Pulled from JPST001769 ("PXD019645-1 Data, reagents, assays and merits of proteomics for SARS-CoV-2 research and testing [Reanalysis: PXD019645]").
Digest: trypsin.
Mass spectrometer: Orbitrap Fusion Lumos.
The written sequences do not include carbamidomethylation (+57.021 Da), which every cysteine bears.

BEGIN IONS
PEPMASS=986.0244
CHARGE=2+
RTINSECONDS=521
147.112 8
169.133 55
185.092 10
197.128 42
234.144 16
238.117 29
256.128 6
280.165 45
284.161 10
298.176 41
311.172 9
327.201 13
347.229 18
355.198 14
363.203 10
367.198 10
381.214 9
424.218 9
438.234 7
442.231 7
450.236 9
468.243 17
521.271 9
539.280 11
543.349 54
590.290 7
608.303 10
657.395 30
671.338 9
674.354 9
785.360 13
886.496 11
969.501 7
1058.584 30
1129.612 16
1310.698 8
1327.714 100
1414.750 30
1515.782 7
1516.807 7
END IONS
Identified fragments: 147.112 -> y1 | 234.144 -> y2 | 347.229 -> y3 | 543.349 -> y5 | 657.395 -> y6 | 886.496 -> y8 | 1058.584 -> y10 | 1129.612 -> y11 | 1327.714 -> y13 | 1414.750 -> y14 | 1515.782 -> y15 | 256.128 -> b3 | 355.198 -> b4 | 1310.698 -> y13-NH3 | 238.117 -> b3-H2O | 438.234 -> b5-H2O | 539.280 -> b6-H2O | 327.201 -> a4 | 169.133 -> internal PV-CO | 185.092 -> internal SP | 197.128 -> internal PV | 280.165 -> internal PVT-H2O | 284.161 -> internal SPV | 298.176 -> internal PVT | 311.172 -> internal NPV | 442.231 -> internal PTAAT
Candidate: ASPVTTSPTAATTQNPVLSK (99%)
Bond coverage: 13 of 19 | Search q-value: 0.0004 | Observed mass: 1970.034 Da | Order not fixed by the main ion series: A1-P3, P8-T9, A11-T12, T13-Q14, P16-V17